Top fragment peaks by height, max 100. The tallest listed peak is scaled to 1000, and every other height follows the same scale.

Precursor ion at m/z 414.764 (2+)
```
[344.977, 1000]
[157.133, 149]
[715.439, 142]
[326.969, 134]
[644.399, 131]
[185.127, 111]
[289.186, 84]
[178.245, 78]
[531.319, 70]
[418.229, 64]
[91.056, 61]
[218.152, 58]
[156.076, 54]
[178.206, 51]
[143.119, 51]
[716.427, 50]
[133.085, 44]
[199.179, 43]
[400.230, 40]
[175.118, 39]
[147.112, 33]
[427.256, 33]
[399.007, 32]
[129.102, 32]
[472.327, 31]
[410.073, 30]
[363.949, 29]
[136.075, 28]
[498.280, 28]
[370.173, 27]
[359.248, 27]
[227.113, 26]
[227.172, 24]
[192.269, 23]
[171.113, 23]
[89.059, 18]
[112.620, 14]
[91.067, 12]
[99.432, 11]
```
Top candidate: IALIEAAK
Confidence in the match: almost certain
Close rivals: none
PTMs: none; Molecular formula: C38H69N9O11; Bonds covered: 7 of 7; Measured neutral mass: 827.513 Da; Residues the ladder does not order: none
Ions assigned: y1 +K = 147.112, y2 +A = 218.152, y3 +A = 289.186, y4 +E = 418.229, y5 +I = 531.319, y6 +L = 644.399, y7 +A = 715.439, b2 +IA = 185.127, y1-H2O = 129.102, a2 = 157.133, internal ALIE = 427.256

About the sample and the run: The sample derives from Pyropia haitanensis. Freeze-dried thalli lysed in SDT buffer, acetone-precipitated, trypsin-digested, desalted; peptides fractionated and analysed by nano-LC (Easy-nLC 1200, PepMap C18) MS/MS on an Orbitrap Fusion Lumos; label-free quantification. Recorded for this sample: material: thalli; treatment: hydrated (control). Protein digestion was performed with trypsin. The fragmentation method was HCD, and the measurements were made on Orbitrap Fusion Lumos.